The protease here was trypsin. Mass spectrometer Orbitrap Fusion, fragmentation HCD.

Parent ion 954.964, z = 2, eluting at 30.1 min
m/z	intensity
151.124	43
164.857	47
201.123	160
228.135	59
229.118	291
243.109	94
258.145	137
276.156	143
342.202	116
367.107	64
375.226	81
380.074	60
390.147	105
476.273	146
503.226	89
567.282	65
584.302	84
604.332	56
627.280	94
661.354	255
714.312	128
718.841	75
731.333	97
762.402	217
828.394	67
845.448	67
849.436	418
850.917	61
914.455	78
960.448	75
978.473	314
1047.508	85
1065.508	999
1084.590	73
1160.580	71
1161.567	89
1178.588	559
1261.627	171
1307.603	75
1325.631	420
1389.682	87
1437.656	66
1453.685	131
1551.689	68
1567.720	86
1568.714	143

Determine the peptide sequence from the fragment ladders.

From precursor m/z 954.964 and charge 2+, the neutral mass comes to 1907.913 Da.

The y series goes from the C-terminus, and its starting value is water plus a proton (19.018):
y2 276.156: +257.138 = tentatively E + K, or R + T, order unknown
y3 375.226: +99.070 = V
y4 476.273: +101.047 = T
y5 604.332: +128.059 = Q
y6 661.354: +57.022 = G
y7 762.402: +101.048 = T
y8 849.436: +87.034 = S
y9 978.473: +129.037 = E
y10 1065.508: +87.035 = S
y11 1178.588: +113.080 = L/I
y12 1325.631: +147.043 = M(+15.99)
y13 1453.685: +128.054 = Q
y14 1567.720: +114.035 = N
End of the y ladder to MH+: 341.20 = an unread stretch

b ladder (N-terminus first), start = proton (1.007):
b2 229.118: +228.111 = tentatively D + L/I, or E + V, or M + P, order unknown
b3 342.202: +113.084 = L/I
b5 584.302: +242.100 = tentatively N + Q, order unknown
b6 731.333: +147.031 = M(+15.99)

These steps get as far as [gap 228.111]LNQM[Oxidation]LSESTGQTV[gap 257.138], leaving the gaps open. Leu and Ile weigh the same, so both are written L.

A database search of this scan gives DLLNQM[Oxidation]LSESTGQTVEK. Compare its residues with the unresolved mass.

DL weighs 228.111, for the gap of 228.111.
EK weighs 257.138, for the gap of 257.138.
Whole peptide: calculated 1907.915 Da, measured 1907.913.

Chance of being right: 99%
Ion assignments: 201.123 = a2; 228.135 = LN internal; 229.118 = b2; 243.109 = NQ internal; 258.145 = y2-H2O; 276.156 = y2; 342.202 = b3; 375.226 = y3; 390.147 = NQM[Oxidation] internal; 476.273 = y4; 503.226 = LNQM[Oxidation] internal; 567.282 = b5-NH3; 584.302 = b5; 604.332 = y5; 661.354 = y6; 714.312 = b6-NH3; 718.841 = y13-NH3^2; 731.333 = b6; 762.402 = y7; 849.436 = y8; 978.473 = y9; 1047.508 = y10-H2O; 1065.508 = y10; 1160.580 = y11-H2O; 1161.567 = y11-NH3; 1178.588 = y11; 1261.627 = y12-CH4SO; 1307.603 = y12-H2O; 1325.631 = y12; 1389.682 = y13-CH4SO; 1453.685 = y13; 1567.720 = y14; 1568.714 = y14 13C